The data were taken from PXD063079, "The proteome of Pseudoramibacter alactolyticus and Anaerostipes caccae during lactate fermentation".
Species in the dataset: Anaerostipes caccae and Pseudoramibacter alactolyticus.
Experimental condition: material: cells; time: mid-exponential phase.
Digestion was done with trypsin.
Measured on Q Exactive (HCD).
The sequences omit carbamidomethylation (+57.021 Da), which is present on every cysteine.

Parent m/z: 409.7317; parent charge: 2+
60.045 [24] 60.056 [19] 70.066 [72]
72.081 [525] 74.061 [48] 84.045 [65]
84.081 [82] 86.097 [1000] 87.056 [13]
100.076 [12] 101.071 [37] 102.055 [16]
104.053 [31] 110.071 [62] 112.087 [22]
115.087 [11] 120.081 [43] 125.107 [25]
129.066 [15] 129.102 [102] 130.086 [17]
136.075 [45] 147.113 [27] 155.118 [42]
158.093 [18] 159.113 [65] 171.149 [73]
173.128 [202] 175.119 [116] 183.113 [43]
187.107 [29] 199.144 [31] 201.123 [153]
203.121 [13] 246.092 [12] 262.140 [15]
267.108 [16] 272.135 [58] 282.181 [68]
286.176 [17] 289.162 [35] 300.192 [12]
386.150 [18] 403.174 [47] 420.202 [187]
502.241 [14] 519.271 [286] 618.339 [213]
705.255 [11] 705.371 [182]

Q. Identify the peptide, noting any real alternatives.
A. LSVVMNR (99%)

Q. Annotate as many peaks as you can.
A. imm. S (60.045), imm. V (72.081), imm. L/I (86.097), imm. N (87.056), imm. M (104.053), imm. R-NH3 (112.087), y_1-NH3 (158.093), internal SV-CO (159.113), internal VV-CO (171.149), a_2 (173.128), y_1 (175.119), b_2-H2O (183.113), internal SV (187.107), internal VV (199.144), b_2 (201.123), internal MN (246.092), y_2-NH3 (272.135), b_3-H2O (282.181), internal SVV (286.176), y_2 (289.162), b_3 (300.192), y_3-NH3 (403.174), y_3 (420.202), y_4-NH3 (502.241), y_4 (519.271), y_5 (618.339), y_6 (705.371)

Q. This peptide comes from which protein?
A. Cytidylate kinase (HMP0721_0653, E6MF70, Pseudoramibacter alactolyticus), residues 131 to 137.

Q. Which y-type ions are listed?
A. y1, y2, y3, y4, y5 and y6.